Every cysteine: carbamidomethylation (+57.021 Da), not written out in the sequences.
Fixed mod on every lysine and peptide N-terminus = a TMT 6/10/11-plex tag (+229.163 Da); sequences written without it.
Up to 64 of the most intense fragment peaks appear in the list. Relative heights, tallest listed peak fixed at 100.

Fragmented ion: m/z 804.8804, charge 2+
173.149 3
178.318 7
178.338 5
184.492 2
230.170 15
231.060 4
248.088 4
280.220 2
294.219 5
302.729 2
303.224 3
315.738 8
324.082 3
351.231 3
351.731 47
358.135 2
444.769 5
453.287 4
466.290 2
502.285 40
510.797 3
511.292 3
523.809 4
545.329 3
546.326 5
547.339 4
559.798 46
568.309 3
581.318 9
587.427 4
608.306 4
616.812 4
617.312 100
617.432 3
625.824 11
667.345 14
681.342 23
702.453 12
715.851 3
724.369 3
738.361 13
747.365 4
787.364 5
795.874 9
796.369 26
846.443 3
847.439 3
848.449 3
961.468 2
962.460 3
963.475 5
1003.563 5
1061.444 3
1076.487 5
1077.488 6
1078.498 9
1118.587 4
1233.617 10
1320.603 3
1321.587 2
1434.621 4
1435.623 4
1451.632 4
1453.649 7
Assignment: KDWDDDQND (99%)
Modifications: only the fixed ones; Calculated monoisotopic mass: 1607.7469 Da; Error: -0.4 ppm; Organism: Homo sapiens; Measured neutral mass: 1607.746 Da; Order not shown by the fragments: W3-D4
Peak annotations: {"intact tag": 230.170, "y2-NH3": 231.060, "y2": 248.088, "y3-H2O": 358.135, "b4^2": 502.285, "b5^2": 559.798, "b1": 587.427, "b6-H2O^2": 608.306, "b6^2": 617.312, "b7^2": 681.342, "b2": 702.453, "b8^2": 738.361, "prec-H2O^2": 795.874, "prec-NH3^2": 796.369, "b4": 1003.563, "b5": 1118.587, "b6": 1233.617}

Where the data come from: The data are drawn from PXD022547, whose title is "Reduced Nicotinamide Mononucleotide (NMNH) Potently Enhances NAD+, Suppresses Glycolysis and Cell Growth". The sample material stems from Homo sapiens. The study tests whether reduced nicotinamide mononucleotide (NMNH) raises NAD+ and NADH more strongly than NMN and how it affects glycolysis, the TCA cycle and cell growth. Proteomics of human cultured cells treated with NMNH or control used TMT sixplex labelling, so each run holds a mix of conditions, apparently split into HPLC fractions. Sample conditions: material: cultured cells. The proteins were cleaved with trypsin. Recorded with HCD fragmentation (instrument: Orbitrap Fusion Lumos).